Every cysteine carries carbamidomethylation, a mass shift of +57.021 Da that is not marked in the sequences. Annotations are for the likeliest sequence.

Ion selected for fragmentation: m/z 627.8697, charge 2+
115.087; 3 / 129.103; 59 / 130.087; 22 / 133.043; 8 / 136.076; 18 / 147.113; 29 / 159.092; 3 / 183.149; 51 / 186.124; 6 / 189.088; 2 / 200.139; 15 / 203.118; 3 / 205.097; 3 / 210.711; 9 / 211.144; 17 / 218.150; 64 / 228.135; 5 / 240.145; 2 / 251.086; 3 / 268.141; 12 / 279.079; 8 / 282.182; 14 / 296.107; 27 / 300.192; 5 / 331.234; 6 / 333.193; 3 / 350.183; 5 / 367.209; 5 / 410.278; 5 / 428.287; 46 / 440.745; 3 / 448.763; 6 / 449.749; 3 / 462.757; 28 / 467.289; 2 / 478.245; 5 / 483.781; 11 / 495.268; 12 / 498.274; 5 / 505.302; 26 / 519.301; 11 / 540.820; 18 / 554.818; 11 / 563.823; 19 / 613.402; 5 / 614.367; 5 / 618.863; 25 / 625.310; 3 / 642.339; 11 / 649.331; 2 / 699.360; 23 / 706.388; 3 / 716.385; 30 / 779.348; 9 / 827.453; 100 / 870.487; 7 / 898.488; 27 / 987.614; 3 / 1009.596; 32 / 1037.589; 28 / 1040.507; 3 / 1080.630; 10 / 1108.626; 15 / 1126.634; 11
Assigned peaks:
147.113,y1 +K
218.150,y2 +A
331.234,y3 +I
428.287,y4 +P
613.402,y6 +GK
268.141,b2 +[Gln->pyro-Glu]-QR
367.209,b3 +V
495.268,b4 +Q
642.339,b5 +F
699.360,b6 +G
350.183,b6++
827.453,b7 +K
462.757,b8++ +P
1037.589,b9 +I
519.301,b9++
1108.626,b10 +A
554.818,b10++
129.103,y1-H2O
130.087,y1-NH3
200.139,y2-H2O
410.278,y4-H2O
478.245,b4-NH3
625.310,b5-NH3
240.145,a2
1009.596,a9
1080.630,a10
618.863,precursor-H2O++
183.149,internal-PI-CO
186.124,internal-GK
205.097,internal-FG
211.144,internal-PI
228.135,internal-VQ
282.182,internal-PIA
333.193,internal-FGK
Possible identities: {"[Gln->pyro-Glu]-QRVQFGKPIAK": "99%"}
Modified residues: cyclisation to pyroglutamate on the N-terminus
Molecular formula: C58H95N17O14
Error: +0.3 ppm
Matched intensity: 71%
Cleavages seen: 9 of 10
Source protein: Acyl-CoA dehydrogenase, short-chain specific (acdB, Q188I5)
Organism: Clostridioides difficile

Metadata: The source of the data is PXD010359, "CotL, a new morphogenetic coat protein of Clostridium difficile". The sample was prepared from Clostridioides difficile 630. Sample details: strain: 630; material: spores; extract: total spore proteins, urea 8 M. Proteins were subjected to digestion with trypsin. How were the spectra acquired? On Q Exactive HF, using HCD.